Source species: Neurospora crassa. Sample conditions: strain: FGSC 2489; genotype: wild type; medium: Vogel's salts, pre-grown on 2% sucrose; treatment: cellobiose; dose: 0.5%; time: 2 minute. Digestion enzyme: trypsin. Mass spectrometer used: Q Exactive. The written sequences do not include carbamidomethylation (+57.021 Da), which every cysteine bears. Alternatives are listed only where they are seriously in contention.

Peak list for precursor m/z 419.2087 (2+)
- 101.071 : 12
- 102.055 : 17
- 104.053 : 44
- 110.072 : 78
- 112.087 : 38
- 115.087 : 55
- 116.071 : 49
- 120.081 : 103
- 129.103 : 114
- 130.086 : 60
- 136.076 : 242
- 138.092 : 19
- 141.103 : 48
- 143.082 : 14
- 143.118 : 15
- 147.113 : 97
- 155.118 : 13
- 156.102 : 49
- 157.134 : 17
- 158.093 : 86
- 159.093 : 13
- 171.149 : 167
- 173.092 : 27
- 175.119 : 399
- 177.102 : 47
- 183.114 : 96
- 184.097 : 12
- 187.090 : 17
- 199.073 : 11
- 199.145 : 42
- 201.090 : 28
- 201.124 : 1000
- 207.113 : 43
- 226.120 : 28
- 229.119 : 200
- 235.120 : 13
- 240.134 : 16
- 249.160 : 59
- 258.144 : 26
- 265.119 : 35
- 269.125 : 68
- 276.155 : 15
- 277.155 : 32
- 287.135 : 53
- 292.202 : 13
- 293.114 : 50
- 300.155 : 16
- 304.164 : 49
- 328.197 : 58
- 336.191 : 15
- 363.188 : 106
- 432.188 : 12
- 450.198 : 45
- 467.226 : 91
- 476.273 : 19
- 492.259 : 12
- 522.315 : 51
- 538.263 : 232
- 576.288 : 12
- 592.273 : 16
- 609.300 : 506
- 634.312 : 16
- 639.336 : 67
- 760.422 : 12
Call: DLAAYER
Probability correct: 0.99
Other candidates: none
Mods: none
Elemental formula: C36H56N10O13
Precursor mass error: +0.0 ppm
Matched intensity: 63%
Bond coverage: 5 of 6
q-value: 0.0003
Marked peaks: y1 175.119, y2 304.164, y3 467.226, y4 538.263, y5 609.300, b2 229.119, b3 300.155, y1-NH3 158.093, y2-NH3 287.135, y3-NH3 450.198, y5-NH3 592.273, a2 201.124, int(AA-CO) 115.087, int(AA) 143.082, int(YE-CO) 265.119, int(YE) 293.114, Imm-E 102.055, Imm-R-NH3 112.087, Imm-Y 136.076